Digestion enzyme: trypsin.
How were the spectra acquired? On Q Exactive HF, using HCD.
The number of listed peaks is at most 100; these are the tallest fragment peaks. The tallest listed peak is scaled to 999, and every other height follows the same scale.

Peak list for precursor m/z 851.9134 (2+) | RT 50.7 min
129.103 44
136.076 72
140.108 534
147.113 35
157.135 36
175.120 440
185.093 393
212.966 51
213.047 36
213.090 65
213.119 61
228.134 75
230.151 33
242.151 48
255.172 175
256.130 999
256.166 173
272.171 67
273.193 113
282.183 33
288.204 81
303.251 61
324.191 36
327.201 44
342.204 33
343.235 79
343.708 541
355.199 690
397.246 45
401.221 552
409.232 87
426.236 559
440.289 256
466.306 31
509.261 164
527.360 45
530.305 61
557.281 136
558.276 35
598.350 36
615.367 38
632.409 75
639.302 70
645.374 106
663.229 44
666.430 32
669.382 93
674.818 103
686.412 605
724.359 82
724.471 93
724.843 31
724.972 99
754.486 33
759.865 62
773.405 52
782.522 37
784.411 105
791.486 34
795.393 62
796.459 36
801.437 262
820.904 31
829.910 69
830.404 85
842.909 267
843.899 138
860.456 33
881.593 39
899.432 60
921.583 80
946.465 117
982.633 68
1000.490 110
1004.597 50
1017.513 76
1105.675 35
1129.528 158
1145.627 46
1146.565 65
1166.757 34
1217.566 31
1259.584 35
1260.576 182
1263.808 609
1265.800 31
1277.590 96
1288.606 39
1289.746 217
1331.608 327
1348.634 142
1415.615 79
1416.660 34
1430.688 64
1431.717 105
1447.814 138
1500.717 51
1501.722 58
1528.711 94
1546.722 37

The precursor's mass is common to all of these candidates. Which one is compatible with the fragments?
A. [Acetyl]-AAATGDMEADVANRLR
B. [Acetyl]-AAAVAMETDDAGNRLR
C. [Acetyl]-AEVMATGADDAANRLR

Choose B, [Acetyl]-AAAVAMETDDAGNRLR. Count the b and y ions that match: 9 for A, 22 for B and 5 for C.

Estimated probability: 0.99
Fragment assignments: 256.130 = b3+; 355.199 = b4+; 686.412 = y6+; 426.236 = b5+; 175.120 = y1+; 185.093 = b2+; 1331.608 = y12-NH3+; 842.909 = parent-H2O++; 801.437 = y7+; 1260.576 = y11-NH3+; 509.261 = y9++; 1129.528 = y10-NH3+; 1348.634 = y12+; 557.281 = b6+; 1000.490 = y9-NH3+; 784.411 = y7-NH3+; 674.818 = y12++; 1277.590 = y11+; 1528.711 = b15+; 669.382 = y6-NH3+; 724.359 = y13++; 288.204 = y2+; 1415.615 = b14+; 1017.513 = y9+; 228.134 = a3+; 639.302 = y11++; 1146.565 = y10+; 1430.688 = y13-NH3+; 759.865 = y14++; 795.393 = y15++; 899.432 = y8-NH3+; 1501.722 = y14-NH3+; 1500.717 = y14-H2O+; 242.151 = internal AAV; 327.201 = a4+; 615.367 = y5+; 598.350 = y5-NH3+; 1259.584 = y11-H2O+